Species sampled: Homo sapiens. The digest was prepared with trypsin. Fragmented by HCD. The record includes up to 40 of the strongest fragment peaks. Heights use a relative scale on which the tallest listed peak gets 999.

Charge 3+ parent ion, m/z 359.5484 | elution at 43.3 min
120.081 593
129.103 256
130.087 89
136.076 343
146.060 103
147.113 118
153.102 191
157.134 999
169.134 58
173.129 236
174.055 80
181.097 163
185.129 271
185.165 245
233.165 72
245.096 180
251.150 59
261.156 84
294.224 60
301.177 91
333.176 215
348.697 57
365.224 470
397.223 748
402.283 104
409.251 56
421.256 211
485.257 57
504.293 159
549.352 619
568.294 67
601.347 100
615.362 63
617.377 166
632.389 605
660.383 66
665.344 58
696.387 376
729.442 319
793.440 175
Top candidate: ALVPM[+15.9949]FVRK - very strong
PTMs: oxidation on M5
Formula: C50H85N13O11S
Mass error: +2.0 ppm
Explained intensity: 67%
Backbone bonds with an ion: 6 of 8
Organism: Homo sapiens
Residues whose order the peaks leave open: A1-L2, V7-R8
Peak assignments: 157.134 -> a(2); 397.223 -> y(6)^2; 549.352 -> y(4); 632.389 -> y(5)-64; 120.081 -> Imm-F; 365.224 -> y(6)-64^2; 696.387 -> y(5); 729.442 -> y(6)-64; 185.129 -> b(2); 129.103 -> y(1)-18; 245.096 -> int. PM[+15.9949]; 793.440 -> y(6); 147.113 -> y(1); 402.283 -> y(3); 130.087 -> y(1)-17; 348.697 -> y(5)^2